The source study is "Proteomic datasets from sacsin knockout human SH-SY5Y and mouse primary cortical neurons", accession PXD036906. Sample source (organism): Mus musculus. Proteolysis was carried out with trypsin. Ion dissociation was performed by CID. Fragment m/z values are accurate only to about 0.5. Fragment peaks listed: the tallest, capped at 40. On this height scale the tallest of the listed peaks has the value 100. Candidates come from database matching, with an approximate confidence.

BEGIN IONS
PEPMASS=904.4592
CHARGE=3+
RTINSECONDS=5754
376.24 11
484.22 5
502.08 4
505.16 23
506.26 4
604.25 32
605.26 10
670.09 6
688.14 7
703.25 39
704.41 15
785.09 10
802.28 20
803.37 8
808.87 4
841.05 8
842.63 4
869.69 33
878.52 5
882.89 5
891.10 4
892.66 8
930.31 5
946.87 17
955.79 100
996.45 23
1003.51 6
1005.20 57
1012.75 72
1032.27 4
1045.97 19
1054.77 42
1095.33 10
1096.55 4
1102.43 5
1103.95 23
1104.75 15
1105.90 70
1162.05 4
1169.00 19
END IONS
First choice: GETTLWNPGC(cam)DHAGIATQVVVEK(tmt)
Est. probability: 0.99
Modified residues: carbamidomethylation on C10 and a TMT 6/10/11-plex tag on K23; Mass error: -1.1 ppm; Cleavages seen: 13 of 22; Protein: Valine--tRNA ligase (Vars1, Q9Z1Q9); Protein positions: 371-393; Species: Mus musculus; Stretches of unproven order: G1-E2, P8-G9, C10-I15, A16-T17, Q18-V19
Fragment ions: 376.24 = y_1, 484.22 = b_5-H2O, 502.08 = b_5, 505.16 = y_2, 506.26 = y_2 13C, 604.25 = y_3, 605.26 = y_3 13C, 670.09 = b_6-H2O, 688.14 = b_6, 703.25 = y_4, 704.41 = y_4 13C, 802.28 = b_7, 803.37 = b_7 13C, 808.87 = y_20 3+, 842.63 = y_21 3+, 878.52 = y_14 2+, 930.31 = y_6, 955.79 = b_18 2+ or y_16 2+, 996.45 = b_19-NH3 2+ or b_19-H2O 2+, 1003.51 = y_17-H2O 2+, 1005.20 = b_19 2+, 1012.75 = y_17 2+, 1045.97 = b_20-NH3 2+ or b_20-H2O 2+, 1054.77 = b_20 2+, 1095.33 = b_21-H2O 2+ or b_21-NH3 2+, 1102.43 = y_8, 1103.95 = b_21 2+, 1105.90 = y_18 2+, 1162.05 = y_19 2+, 1169.00 = b_22 2+